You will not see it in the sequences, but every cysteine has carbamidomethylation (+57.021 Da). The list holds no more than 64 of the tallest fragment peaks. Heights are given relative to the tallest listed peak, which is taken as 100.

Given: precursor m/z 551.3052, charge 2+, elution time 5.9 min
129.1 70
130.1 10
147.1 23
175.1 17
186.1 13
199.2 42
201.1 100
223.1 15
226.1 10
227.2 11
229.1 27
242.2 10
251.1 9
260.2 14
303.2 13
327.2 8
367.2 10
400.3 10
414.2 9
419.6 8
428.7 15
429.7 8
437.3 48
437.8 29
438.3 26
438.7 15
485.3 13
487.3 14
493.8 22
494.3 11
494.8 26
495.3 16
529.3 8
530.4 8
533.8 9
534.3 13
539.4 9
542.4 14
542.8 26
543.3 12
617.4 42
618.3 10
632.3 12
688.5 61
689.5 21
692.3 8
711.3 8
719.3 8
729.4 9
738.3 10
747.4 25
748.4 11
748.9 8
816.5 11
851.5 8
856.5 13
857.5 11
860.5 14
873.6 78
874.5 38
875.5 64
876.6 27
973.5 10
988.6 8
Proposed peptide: DIGQASNIKR
Certainty: very high
Mods: none | Monoisotopic mass: 1100.5938 Da | Precursor mass error: +1.8 ppm | Matched intensity: 43% | Source protein: Transcription initiation factor IIB (tfb, A9A391) | Protein positions: 183-192 | Taxon: Nitrosopumilus maritimus | Measured neutral mass: 1100.596 Da | Order not fixed by the main ion series: N7-I8
Annotated peaks:
129.1 70 none
130.1 10 none
147.1 23 none
175.1 17 y1+
186.1 13 none
199.2 42 none
201.1 100 a2+
223.1 15 none
226.1 10 none
227.2 11 none
229.1 27 b2+
242.2 10 none
251.1 9 none
260.2 14 none
303.2 13 y2+
327.2 8 none
367.2 10 none
400.3 10 none
414.2 9 b4+
419.6 8 none
428.7 15 none
429.7 8 none
437.3 48 y8++
437.8 29 none
438.3 26 none
438.7 15 none
485.3 13 b5+
487.3 14 none
493.8 22 y9++
494.3 11 none
494.8 26 none
495.3 16 none
529.3 8 none
530.4 8 y4+
533.8 9 none
534.3 13 none
539.4 9 none
542.4 14 p-H2O++
542.8 26 none
543.3 12 none
617.4 42 y5+
618.3 10 y5+ 13C
632.3 12 none
688.5 61 y6+
689.5 21 y6+ 13C
692.3 8 none
711.3 8 none
719.3 8 none
729.4 9 none
738.3 10 none
747.4 25 none
748.4 11 none
748.9 8 none
816.5 11 y7+
851.5 8 none
856.5 13 y8-NH3+
857.5 11 none
860.5 14 none
873.6 78 y8+
874.5 38 y8+ 13C
875.5 64 none
876.6 27 none
973.5 10 none
988.6 8 none

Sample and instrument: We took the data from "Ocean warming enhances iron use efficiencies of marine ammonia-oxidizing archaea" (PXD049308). Origin (species): Nitrosopumilus maritimus SCM1. Sample details: strain: SCM1; material: whole cells; medium: trace metal clean medium with 1 mM ammonia. Proteolysis was carried out with trypsin. MS used: Orbitrap Fusion. Expect fragment mass errors of up to 0.5 m/z.